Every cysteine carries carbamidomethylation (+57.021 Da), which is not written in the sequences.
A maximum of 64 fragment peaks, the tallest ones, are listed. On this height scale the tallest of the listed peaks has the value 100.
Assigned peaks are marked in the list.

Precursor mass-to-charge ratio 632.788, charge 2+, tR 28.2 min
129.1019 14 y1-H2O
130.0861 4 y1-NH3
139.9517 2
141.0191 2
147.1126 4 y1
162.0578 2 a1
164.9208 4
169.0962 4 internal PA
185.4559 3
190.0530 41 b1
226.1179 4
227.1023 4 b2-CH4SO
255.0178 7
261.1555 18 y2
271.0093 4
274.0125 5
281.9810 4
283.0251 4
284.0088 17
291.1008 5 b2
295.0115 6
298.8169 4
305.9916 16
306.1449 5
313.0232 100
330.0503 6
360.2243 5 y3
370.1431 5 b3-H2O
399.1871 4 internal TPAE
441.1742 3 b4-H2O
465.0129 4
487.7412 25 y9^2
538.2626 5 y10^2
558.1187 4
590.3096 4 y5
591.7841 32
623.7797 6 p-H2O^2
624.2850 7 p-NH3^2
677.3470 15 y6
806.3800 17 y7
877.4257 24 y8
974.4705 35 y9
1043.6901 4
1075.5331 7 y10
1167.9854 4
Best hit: [+42.0106]-M[+15.9949]TPAESTEVNK, high, 99%
Molecular formula: C51H85N13O22S
Share of listed intensity explained: 52%
Bonds covered: 9 of 10
Protein match: Reticulon-1 (RTN1, Q16799)
Measured neutral mass: 1263.561 Da
Order not shown by the fragments: T7-E8

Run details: In terms of species, the sample is from Homo sapiens. Ions fragmented via HCD.